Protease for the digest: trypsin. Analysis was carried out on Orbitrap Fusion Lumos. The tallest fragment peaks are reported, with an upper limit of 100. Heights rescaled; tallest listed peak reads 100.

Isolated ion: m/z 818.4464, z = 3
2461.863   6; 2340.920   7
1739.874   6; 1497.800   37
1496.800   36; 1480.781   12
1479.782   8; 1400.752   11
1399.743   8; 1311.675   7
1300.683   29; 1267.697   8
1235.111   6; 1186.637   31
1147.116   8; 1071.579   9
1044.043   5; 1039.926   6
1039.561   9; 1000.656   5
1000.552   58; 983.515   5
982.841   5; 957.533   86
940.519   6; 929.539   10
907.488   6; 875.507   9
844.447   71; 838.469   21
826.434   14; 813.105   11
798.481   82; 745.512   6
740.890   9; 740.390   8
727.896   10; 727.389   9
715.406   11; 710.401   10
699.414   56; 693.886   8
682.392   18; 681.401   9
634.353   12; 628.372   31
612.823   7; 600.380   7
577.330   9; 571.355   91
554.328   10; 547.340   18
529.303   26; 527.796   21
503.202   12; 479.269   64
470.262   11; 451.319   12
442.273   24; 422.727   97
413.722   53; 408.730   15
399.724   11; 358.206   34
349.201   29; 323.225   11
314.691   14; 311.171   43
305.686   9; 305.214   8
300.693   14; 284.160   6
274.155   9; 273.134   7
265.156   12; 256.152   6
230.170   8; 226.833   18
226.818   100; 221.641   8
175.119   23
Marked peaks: y1 at 175.119; y5 at 571.355; y6 at 699.414; y7 at 798.481; y8 at 1000.552; y9 at 1186.637; y10 at 1300.683; y11 at 1399.743; y12 at 1496.800; b1 at 442.273; b1²⁺ at 221.641; b2 at 529.303; b2²⁺ at 265.156; b3 at 628.372; b3²⁺ at 314.691; b4 at 715.406; b4²⁺ at 358.206; b5 at 844.447; b5²⁺ at 422.727; b6 at 957.533; b6²⁺ at 479.269; b7²⁺ at 527.796; b8²⁺ at 577.330; b9 at 1267.697; b9²⁺ at 634.353; b10²⁺ at 727.389; y5-NH3 at 554.328; y6-H2O at 681.401; y6-NH3 at 682.392; y12-NH3 at 1479.782; y12-NH3²⁺ at 740.390; b2-H2O²⁺ at 256.152; b3-H2O²⁺ at 305.686; b4-H2O²⁺ at 349.201; b5-H2O at 826.434; b5-H2O²⁺ at 413.722; b6-H2O²⁺ at 470.262; a3 at 600.380; a6 at 929.539; int PSV at 284.160; int PVN at 311.171; int NWW[+15.9949] at 503.202; tag ion at 305.214; b10²⁺ isotope at 727.896; y12-NH3²⁺ isotope at 740.890; y11 isotope at 1400.752; y12-NH3 isotope at 1480.781; y12 isotope at 1497.800
Best candidate: [+304.2071]-HSVSELPVNWW[+15.9949]VQPSVIR, probability 0.90
Explained intensity: 77% | Bond coverage: 14 of 17 | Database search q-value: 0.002 | Neutral mass: 2452.317 Da | Residues the ladder does not order: P14-I17